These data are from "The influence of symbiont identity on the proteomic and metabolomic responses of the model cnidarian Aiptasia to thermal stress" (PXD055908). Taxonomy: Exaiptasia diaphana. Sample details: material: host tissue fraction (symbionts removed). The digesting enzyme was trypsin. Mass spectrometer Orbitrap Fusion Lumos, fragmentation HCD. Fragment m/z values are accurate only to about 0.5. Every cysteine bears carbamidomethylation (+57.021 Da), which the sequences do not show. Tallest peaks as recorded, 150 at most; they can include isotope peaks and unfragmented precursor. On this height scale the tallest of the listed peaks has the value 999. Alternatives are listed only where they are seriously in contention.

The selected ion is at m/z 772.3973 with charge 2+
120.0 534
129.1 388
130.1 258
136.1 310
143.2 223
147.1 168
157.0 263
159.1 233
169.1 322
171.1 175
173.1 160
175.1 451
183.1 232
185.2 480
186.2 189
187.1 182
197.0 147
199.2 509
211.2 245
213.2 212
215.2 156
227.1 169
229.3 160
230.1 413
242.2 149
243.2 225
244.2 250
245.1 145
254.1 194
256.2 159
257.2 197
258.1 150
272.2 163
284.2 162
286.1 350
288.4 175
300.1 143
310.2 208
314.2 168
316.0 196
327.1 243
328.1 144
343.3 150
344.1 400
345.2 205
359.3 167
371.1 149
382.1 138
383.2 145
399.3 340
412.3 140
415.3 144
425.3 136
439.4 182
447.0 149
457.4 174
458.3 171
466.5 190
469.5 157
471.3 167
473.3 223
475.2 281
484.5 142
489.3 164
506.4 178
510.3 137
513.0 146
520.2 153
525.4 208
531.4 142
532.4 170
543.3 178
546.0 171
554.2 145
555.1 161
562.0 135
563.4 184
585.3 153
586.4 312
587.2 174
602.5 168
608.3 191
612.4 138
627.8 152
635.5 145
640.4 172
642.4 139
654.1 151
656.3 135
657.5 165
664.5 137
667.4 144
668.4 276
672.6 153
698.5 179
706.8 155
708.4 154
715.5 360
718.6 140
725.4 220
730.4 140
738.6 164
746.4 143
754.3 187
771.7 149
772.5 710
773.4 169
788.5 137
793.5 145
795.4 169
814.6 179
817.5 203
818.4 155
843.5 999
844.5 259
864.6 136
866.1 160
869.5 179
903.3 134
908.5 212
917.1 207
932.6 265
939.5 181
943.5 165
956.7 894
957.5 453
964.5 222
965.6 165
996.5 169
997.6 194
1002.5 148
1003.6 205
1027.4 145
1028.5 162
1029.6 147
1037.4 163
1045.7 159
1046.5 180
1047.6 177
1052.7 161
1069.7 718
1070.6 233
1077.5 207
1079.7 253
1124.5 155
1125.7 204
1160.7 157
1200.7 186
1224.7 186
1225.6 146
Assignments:
- 175.1: y(1) +R
- 359.3: y(3) +AL
- 473.3: y(4) +N
- 586.4: y(5) +L
- 715.5: y(6) +E
- 843.5: y(7) +Q
- 956.7: y(8) +I
- 1069.7: y(9) +L
- 1200.7: y(10) +M
- 230.1: b(2) +DN
- 344.1: b(3) +N
- 475.2: b(4) +M
- 213.2: b(2)-NH3
- 327.1: b(3)-NH3
- 844.5: y(7) isotope
- 957.5: y(8) isotope
- 1070.6: y(9) isotope
Top candidate: DNNMLIQELNALR
Reliability: 99%
Close rivals: none close
PTMs: none | Formula: C64H110N20O22S | Monoisotopic mass: 1542.7824 Da | Bonds covered: 10 of 12 | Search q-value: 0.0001 | Organism: Exaiptasia diaphana | Observed mass: 1542.780 Da